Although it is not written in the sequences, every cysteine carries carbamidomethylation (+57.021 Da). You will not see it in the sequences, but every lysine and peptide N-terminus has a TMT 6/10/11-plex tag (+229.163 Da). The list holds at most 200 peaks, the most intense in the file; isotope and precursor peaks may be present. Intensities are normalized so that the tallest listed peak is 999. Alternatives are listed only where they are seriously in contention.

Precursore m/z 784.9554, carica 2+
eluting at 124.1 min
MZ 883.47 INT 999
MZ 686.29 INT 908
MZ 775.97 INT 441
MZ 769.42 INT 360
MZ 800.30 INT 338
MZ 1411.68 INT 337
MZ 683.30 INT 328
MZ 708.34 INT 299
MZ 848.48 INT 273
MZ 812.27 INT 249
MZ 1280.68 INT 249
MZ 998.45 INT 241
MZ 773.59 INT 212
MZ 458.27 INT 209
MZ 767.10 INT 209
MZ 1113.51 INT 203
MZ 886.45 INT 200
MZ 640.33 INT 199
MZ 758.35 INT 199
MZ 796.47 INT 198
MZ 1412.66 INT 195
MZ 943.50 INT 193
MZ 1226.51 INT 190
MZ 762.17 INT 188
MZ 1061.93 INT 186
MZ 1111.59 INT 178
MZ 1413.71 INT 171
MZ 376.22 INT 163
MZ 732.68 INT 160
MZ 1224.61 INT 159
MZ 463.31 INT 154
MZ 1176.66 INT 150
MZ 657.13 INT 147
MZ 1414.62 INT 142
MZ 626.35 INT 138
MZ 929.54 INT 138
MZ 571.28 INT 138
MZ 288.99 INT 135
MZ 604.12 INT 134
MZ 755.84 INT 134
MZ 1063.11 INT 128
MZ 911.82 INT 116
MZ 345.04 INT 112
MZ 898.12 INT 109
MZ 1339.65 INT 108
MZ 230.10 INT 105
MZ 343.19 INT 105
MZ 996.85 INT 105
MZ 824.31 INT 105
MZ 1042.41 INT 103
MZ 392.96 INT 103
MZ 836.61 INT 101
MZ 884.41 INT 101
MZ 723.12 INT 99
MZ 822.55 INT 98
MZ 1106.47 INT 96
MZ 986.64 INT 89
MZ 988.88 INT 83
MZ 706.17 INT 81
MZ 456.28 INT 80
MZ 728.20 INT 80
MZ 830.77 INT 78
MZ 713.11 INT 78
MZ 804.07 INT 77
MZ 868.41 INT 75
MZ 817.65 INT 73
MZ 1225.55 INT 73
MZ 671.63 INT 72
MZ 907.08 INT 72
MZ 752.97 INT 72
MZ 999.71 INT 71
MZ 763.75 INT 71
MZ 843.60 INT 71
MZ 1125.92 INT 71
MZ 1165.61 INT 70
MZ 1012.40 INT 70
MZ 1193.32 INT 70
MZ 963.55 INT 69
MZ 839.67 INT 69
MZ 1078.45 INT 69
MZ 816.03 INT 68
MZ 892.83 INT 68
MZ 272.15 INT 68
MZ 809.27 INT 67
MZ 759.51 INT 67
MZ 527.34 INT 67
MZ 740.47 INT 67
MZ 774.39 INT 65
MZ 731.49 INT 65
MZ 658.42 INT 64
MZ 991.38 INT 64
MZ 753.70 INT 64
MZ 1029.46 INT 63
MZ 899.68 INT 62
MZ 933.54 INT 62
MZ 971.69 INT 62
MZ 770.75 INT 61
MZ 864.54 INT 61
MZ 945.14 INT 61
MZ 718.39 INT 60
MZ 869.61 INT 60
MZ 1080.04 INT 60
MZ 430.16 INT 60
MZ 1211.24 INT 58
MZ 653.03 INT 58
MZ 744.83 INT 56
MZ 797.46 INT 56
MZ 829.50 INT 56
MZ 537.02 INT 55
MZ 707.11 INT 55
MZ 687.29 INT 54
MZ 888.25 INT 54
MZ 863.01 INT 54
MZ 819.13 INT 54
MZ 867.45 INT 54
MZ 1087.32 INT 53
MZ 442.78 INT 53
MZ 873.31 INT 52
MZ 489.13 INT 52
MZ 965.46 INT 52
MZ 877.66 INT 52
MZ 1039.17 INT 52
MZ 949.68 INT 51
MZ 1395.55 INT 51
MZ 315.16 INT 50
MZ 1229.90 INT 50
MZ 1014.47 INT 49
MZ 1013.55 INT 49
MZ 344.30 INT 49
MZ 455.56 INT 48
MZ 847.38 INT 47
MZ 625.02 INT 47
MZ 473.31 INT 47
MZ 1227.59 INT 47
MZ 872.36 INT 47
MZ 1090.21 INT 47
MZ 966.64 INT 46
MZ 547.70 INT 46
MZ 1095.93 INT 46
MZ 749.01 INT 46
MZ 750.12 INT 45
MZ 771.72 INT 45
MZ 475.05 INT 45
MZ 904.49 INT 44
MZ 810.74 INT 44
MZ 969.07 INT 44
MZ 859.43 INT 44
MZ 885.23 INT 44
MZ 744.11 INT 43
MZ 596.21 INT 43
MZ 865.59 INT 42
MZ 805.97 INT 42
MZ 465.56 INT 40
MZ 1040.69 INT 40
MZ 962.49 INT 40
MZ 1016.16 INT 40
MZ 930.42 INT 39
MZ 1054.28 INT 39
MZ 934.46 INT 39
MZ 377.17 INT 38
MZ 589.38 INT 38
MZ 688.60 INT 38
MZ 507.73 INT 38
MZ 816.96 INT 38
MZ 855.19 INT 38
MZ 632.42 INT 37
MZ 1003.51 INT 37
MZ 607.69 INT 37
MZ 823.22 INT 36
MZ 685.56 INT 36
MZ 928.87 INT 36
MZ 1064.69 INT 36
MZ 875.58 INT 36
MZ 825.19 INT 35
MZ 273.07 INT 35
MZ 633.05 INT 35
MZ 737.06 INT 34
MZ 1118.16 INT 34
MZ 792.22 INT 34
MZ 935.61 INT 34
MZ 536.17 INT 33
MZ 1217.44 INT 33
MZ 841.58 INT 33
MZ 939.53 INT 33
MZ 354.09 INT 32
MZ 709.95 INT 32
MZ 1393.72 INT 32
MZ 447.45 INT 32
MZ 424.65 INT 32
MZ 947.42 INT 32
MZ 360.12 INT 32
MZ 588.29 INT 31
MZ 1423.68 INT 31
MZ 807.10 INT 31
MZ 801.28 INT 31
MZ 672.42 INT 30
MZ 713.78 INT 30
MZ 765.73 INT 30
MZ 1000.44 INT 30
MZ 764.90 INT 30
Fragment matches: {"376.22": "y1 +K", "463.31": "y2 +S", "626.35": "y3 +Y", "683.30": "y4 +G", "796.47": "y5 +L", "883.47": "y6 +S", "998.45": "y7 +D", "1111.59": "y8 +L", "1224.61": "y9 +I", "345.04": "b1 +D", "458.27": "b2 +I", "571.28": "b3 +L", "686.29": "b4 +D", "886.45": "b6 +SL", "943.50": "b7 +G", "1106.47": "b8 +Y", "775.97": "precursor-H2O 2+", "377.17": "y1 M+1", "687.29": "b4 M+1", "797.46": "y5 M+1", "884.41": "y6 M+1", "1225.55": "y9 M+1"}
Peptide: DILDSLGYSK
Assignment confidence: 90%
Theoretical neutral mass: 1567.8863 Da
Mass error: +6.3 ppm
Bond coverage: 9 of 9
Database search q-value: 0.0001
Protein: Epoxide hydrolase 4 (EPHX4, Q8IUS5)
Position in protein: 153-162
Taxon: Homo sapiens
Order not shown by the fragments: none

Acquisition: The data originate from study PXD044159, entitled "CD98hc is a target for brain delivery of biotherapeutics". Biological source: Homo sapiens. The study engineers an Fc-based transport vehicle binding CD98hc (SLC3A2) to carry antibodies across the blood-brain barrier, and characterises its kinetics and biodistribution in knock-in mice and cynomolgus monkeys. These runs are TMT-multiplexed proteomics of isolated brain vessels (capillaries), likely used to profile membrane transporter targets such as CD98hc at the blood-brain barrier. The runs are two TMT sets, each split into 8 high-pH fractions. For digestion, trypsin was used. How were the spectra acquired? On Orbitrap Fusion, using CID. Fragment tolerance: 0.5 m/z.